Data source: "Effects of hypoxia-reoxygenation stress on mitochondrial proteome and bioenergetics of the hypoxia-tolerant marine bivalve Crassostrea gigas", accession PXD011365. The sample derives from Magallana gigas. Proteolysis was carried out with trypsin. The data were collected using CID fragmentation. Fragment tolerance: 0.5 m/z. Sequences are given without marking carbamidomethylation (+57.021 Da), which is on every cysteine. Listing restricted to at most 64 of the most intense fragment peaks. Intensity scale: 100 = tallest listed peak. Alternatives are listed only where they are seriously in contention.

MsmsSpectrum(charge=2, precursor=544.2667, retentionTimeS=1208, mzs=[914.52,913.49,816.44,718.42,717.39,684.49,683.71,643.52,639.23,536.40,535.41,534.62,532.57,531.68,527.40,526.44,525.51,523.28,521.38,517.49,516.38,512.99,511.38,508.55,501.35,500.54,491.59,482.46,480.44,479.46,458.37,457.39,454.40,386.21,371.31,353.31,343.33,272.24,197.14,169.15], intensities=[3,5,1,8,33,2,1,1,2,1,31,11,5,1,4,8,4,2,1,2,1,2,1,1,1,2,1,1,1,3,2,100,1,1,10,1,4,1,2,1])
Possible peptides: {"SSPVPAESDAK": "high, 90%"}
PTMs: none; Molecular formula: C45H74N12O19; Monoisotopic mass: 1086.5193 Da; Error: -0.4 ppm; Intensity explained: 70%; Bonds covered: 2 of 10; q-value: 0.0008; Measured neutral mass: 1086.519 Da; Order taken from the database: P3-V4, P5-K11
Assigned peaks:
m/z 343.33: a4
m/z 371.31: b4
m/z 457.39: y9++
m/z 535.41: p-H2O++
m/z 717.39: y7
m/z 718.42: y7 isotope